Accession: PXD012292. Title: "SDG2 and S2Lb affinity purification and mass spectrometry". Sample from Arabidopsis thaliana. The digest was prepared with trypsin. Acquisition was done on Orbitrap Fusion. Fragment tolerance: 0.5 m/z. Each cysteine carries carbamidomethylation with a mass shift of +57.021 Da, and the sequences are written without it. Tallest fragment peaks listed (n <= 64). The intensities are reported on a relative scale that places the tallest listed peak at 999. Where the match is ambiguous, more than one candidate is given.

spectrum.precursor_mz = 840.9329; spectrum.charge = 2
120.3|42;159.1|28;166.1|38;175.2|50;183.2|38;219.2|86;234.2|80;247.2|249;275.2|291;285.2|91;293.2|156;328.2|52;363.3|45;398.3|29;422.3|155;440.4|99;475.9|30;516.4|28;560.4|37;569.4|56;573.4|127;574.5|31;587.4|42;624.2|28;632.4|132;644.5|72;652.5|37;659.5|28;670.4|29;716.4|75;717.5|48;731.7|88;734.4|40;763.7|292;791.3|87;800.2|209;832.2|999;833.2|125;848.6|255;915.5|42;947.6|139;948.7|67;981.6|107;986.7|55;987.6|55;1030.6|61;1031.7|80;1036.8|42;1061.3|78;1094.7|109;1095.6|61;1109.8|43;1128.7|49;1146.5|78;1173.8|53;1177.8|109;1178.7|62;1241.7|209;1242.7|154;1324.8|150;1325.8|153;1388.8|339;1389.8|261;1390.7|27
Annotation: immonium F 120.3 | y1 175.2 | b2-H2O 275.2 | b2 293.2 | y3 363.3 | b3-H2O 422.3 | b3 440.4 | b4-H2O 569.4 | y5 573.4 | y5+i 574.5 | b4 587.4 | y6 644.5 | b5-H2O 716.4 | b5 734.4 | y13^2 763.7 | prec-H2O^2 832.2 | y8 848.6 | y9 947.6 | y9+i 948.7 | y10 1094.7 | y10+i 1095.6 | y11 1241.7 | y11+i 1242.7 | y12 1388.8 | y12+i 1389.8
Top candidate: [Acetyl]-LHFFM[Oxidation]VGFAPLTSR, probability 0.85
PTMs: acetylation on the N-terminus and oxidation on M5 | Elemental formula: C80H117N19O19S | Theoretical neutral mass: 1679.8494 Da | Mass error: +1.1 ppm | Cleavages seen: 10 of 13 | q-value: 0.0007 | Neutral mass: 1679.851 Da